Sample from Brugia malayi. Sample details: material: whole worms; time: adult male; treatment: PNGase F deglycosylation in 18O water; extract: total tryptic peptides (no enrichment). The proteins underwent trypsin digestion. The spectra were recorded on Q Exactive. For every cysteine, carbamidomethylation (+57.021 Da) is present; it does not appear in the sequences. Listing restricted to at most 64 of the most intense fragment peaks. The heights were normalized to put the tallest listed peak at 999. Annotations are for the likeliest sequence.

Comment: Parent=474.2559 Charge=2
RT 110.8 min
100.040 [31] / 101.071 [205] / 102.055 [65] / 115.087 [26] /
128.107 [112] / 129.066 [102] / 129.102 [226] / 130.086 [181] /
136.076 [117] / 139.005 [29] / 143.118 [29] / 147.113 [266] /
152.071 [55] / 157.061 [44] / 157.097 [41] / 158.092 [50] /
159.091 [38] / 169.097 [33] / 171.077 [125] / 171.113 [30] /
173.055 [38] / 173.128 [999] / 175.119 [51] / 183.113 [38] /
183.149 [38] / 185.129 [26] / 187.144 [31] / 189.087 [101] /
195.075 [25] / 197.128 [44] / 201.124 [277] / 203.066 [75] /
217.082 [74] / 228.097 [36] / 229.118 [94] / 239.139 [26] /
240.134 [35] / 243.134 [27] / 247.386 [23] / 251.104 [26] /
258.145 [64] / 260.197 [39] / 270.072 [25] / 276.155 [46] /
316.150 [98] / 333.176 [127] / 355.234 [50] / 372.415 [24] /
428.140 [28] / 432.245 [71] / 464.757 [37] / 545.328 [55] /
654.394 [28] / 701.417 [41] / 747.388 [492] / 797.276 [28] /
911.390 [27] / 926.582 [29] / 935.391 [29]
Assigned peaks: 102.055: immonium E, 129.102: y(1)-H2O, 130.086: y(1)-NH3, 147.113: y(1), 157.097: VG internal, 173.128: a(2), 183.113: b(2)-H2O, 201.124: b(2), 203.066: SD internal, 229.118: DL internal, 258.145: y(2)-H2O, 276.155: y(2), 316.150: y(3)-NH3, 333.176: y(3), 432.245: y(4), 545.328: y(5), 747.388: y(7)
Proposed sequence: TVSDLVGEK
Estimated probability: 99%
PTMs: none
Formula: C40H70N10O16
Explained intensity: 61%
Neutral mass: 946.497 Da